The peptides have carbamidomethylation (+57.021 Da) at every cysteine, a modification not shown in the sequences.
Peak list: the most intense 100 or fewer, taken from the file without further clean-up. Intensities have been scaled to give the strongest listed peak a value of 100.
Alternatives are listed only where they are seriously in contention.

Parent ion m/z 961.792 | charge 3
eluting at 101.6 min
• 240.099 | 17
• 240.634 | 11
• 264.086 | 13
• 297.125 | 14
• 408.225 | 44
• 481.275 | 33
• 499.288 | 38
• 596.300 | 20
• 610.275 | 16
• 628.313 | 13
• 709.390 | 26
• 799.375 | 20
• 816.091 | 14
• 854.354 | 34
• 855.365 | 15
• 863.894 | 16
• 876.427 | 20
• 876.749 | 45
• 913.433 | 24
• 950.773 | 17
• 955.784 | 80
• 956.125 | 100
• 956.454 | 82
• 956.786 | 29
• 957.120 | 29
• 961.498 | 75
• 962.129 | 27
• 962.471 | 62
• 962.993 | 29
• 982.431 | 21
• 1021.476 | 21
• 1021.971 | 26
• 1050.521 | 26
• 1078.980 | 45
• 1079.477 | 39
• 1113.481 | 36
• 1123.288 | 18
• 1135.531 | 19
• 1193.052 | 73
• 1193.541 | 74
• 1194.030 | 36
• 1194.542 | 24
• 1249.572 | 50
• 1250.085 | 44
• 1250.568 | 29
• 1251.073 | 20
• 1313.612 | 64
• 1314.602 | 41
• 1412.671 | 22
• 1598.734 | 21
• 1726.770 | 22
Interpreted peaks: 408.225: y4, 610.275: y6 +SD, 854.354: y8 +DE, 982.431: y9 +K, 1113.481: y10 +M, 1313.612: y12 +SL, 1412.671: y13 +V, 799.375: y15++ +GQ, 1726.770: y16 +E, 863.894: y16++, 913.433: y17++ +V, 1021.476: y19++ +SE, 1078.980: y20++ +D, 1135.531: y21++ +I, 1193.052: y22++ +D, 1249.572: y23++ +I, 499.288: b4, 297.125: y6-NH3++, 240.099: b2-H2O, 481.275: b4-H2O, 596.300: b5-H2O, 709.390: b6-H2O, 955.784: precursor-H2O+++, 956.125: precursor-H2O+++ iso1, 956.454: precursor-H2O+++ iso2, 956.786: precursor-H2O+++ iso3, 1021.971: y19++ iso1, 1079.477: y20++ iso1
What it could be:
#1 EQKIDIDSEVEGQVSLMKDESDGGFK (almost certain, 99%)
Matched intensity: 59% | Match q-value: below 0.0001 | Source protein: Organic hydroperoxide resistance reductase B (BATR1942_04270, A0ABM5LV27) | Measured neutral mass: 2882.354 Da | Residues the ladder does not order: E1-K3, S8-E9, G12-Q13, S15-L16, D19-E20, S21-D22, G23-K26

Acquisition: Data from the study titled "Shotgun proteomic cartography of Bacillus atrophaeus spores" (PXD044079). This sample is of Bacillus atrophaeus ATCC 9372 origin. Experimental condition: strain: ATCC 9372; material: spores; extract: SDS-PAGE single band, trypsin digest. Protease used: trypsin. Measured on Q Exactive HF.